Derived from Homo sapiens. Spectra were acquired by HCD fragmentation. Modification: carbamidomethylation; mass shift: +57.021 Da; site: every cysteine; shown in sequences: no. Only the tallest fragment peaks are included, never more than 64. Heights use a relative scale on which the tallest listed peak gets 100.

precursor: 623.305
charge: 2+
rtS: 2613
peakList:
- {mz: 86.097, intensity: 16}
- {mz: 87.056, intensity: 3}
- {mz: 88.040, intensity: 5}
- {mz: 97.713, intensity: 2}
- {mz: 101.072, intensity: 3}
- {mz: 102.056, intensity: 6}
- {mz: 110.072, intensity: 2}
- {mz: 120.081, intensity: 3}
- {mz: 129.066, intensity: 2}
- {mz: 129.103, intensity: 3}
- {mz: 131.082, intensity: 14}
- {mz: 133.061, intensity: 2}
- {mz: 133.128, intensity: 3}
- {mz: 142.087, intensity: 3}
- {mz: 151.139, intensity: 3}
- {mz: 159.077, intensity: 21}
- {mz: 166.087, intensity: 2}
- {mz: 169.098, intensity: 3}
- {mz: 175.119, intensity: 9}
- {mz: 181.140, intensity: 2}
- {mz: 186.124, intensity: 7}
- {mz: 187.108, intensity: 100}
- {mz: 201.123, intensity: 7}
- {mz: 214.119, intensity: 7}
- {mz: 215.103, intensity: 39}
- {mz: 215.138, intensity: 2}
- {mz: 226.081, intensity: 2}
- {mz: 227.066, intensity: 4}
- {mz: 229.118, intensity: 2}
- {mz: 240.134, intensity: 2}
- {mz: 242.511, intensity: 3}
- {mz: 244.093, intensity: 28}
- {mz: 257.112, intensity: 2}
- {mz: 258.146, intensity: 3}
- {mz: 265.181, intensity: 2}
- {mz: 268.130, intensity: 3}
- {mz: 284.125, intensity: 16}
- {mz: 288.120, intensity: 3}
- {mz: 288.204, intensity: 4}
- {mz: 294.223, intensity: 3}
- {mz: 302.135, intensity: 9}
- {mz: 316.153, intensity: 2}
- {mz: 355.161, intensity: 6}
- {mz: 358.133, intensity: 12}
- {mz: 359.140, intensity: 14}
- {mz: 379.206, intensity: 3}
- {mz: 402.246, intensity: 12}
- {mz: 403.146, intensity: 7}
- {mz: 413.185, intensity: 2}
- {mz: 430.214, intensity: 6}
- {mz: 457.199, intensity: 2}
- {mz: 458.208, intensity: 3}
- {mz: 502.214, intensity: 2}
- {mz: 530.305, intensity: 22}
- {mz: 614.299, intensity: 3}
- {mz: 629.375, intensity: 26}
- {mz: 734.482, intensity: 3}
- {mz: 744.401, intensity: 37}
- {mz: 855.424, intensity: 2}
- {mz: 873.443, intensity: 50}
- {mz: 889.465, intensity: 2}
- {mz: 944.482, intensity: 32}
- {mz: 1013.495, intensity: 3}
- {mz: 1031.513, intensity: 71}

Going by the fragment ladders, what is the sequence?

Precursor m/z 623.305 at 2+ works out to 1244.595 Da neutral mass.

y series, C-terminal residue first, counted from water plus a proton (19.018):
y1 175.119: +156.101 = R
y2 288.204: +113.085 = L/I
y3 402.246: +114.042 = N
y4 530.305: +128.059 = Q
y5 629.375: +99.070 = V
y6 744.401: +115.026 = D
y7 873.443: +129.042 = E
y8 944.482: +71.039 = A
y9 1031.513: +87.031 = S
Gap between the last y ion and the whole peptide (MH+): 214.09 = tentatively D + V, order unknown

For the b series, read from the N-terminus and start from a proton (1.007):
b2 215.103: +214.096 = tentatively D + V, order unknown
b3 302.135: +87.032 = S
b5 502.214: +200.079 = tentatively A + E, order unknown

Putting the steps together: [gap 214.096]SAEDVQNLR. This is not a full sequence. Any L could be I.

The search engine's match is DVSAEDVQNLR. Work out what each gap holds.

- DV: calculated 214.095, observed 214.096
Whole peptide: calculated 1244.600 Da, measured 1244.595.

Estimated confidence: highly likely
Peak annotations:
175.119	y1
288.204	y2
402.246	y3
530.305	y4
629.375	y5
744.401	y6
873.443	y7
944.482	y8
1031.513	y9
215.103	b2
302.135	b3
502.214	b5
1013.495	y9-H2O
284.125	b3-H2O
355.161	b4-H2O
88.040	a1
187.108	a2
614.299	prec-H2O++
131.082	int. SA-CO
159.077	int. SA
240.134	int. VSA-H2O
258.146	int. VSA
288.120	int. SAE
403.146	int. SAED
86.097	immonium L/I
87.056	immonium N
101.072	immonium Q
102.056	immonium E